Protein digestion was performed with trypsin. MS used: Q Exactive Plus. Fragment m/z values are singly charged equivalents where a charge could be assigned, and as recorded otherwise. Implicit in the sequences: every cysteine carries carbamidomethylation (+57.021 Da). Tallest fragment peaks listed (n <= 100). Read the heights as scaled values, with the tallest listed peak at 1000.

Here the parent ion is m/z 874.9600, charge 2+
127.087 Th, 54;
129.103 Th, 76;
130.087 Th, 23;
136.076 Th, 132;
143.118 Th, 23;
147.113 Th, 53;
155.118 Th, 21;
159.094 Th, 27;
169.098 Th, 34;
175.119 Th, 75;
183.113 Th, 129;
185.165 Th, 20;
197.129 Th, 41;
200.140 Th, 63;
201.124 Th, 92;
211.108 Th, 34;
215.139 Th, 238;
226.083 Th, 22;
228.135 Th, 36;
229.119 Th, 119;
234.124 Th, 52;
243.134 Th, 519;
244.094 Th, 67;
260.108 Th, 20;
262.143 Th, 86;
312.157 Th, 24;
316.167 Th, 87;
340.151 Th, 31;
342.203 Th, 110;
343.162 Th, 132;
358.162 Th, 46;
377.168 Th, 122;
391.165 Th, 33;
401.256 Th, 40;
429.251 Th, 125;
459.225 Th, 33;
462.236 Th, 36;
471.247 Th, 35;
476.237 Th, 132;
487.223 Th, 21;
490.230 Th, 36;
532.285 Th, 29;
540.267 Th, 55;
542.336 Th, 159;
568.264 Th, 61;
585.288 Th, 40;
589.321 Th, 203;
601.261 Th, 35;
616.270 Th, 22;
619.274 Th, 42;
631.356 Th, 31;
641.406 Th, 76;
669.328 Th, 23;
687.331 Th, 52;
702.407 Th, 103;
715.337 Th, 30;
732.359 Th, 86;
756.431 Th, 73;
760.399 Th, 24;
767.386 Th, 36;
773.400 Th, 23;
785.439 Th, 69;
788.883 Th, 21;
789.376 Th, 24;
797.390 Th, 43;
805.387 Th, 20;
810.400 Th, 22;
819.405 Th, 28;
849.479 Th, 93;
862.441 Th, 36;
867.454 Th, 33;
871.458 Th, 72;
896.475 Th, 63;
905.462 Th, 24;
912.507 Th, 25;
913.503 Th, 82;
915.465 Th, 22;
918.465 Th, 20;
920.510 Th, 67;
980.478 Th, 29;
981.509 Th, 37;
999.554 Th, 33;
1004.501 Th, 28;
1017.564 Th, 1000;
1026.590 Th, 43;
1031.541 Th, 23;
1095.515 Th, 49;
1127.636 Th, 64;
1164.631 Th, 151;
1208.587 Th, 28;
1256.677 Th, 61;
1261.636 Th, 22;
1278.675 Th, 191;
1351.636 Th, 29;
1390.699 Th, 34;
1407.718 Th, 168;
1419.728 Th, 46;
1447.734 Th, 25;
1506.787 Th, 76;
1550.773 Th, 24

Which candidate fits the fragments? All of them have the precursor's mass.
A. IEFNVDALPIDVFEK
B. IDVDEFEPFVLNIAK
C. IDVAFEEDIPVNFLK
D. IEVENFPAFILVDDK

Candidate D: IEVENFPAFILVDDK. Matched b and y fragment ions: 4 for A, 2 for B, 2 for C and 18 for D.

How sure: 0.99
What each peak is:
| m/z | ion |
|---|---|
| 129.103 | y1-H2O |
| 130.087 | y1-NH3 |
| 147.113 | y1 |
| 169.098 | internal-PA |
| 201.124 | internal-EV-CO |
| 211.108 | internal-EV-H2O |
| 215.139 | a2 |
| 226.083 | internal-EN-H2O |
| 229.119 | internal-EV |
| 243.134 | b2 |
| 244.094 | internal-EN |
| 262.143 | y2 |
| 316.167 | internal-FPA |
| 340.151 | internal-EVE-H2O |
| 342.203 | b3 |
| 343.162 | internal-VEN |
| 358.162 | internal-EVE |
| 377.168 | y3 |
| 391.165 | internal-ENF |
| 429.251 | internal-PAFI |
| 471.247 | b4 |
| 476.237 | y4 |
| 490.230 | internal-VENF |
| 542.336 | internal-PAFIL |
| 568.264 | b5-NH3 |
| 585.288 | b5 |
| 589.321 | y5 |
| 641.406 | internal-PAFILV |
| 702.407 | y6 |
| 715.337 | b6-NH3 |
| 732.359 | b6 |
| 849.479 | y7 |
| 920.510 | y8 |
| 999.554 | y9-H2O |
| 1017.564 | y9 |
| 1164.631 | y10 |
| 1278.675 | y11 |
| 1390.699 | y12-NH3 |
| 1407.718 | y12 |
| 1506.787 | y13 |